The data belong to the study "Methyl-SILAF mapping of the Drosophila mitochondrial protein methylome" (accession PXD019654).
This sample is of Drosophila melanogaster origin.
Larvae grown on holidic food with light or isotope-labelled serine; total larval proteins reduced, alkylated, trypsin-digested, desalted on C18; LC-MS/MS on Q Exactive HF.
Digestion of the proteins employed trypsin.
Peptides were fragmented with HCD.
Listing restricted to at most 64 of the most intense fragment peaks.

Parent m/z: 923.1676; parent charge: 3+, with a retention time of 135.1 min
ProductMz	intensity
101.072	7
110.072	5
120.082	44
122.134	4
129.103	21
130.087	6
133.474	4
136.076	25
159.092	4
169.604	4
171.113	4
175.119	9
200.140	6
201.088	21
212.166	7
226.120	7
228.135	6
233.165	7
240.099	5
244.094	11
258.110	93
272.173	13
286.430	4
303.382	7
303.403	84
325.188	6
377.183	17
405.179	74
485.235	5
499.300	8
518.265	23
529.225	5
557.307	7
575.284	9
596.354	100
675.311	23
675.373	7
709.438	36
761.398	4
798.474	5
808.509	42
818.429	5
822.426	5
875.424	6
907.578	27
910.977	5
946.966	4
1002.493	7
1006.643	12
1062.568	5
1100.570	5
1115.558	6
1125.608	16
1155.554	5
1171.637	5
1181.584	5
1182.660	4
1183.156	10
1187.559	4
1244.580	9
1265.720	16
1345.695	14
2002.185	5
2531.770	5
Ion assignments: 175.119 [y(1)]; 272.173 [y(2)]; 499.300 [y(5)]; 596.354 [y(6)]; 709.438 [y(7)]; 808.509 [y(8)]; 907.578 [y(9)]; 1006.643 [y(10)]; 1265.720 [y(13)]; 1125.608 [y(23)(2+)]; 201.088 [b(2)]; 258.110 [b(3)]; 405.179 [b(4)]; 518.265 [b(5)]; 575.284 [b(6)]; 1002.493 [b(10)]; 240.099 [b(3)-H2O]; 377.183 [a(4)]; 171.113 [internal IG]; 226.120 [internal PAG]; 228.135 [internal AGV]; 244.094 [internal DQ]; 325.188 [internal PAGV]; 101.072 [immonium Q]; 120.082 [immonium F]
Call: [Formyl]-TAGFIGADQLGDSLKGSDVVVIPAGVPR [90%]
Modified residues: formylation on the N-terminus; Formula: C122H199N33O40; Calculated monoisotopic mass: 2766.4552 Da; Bonds covered: 15 of 27; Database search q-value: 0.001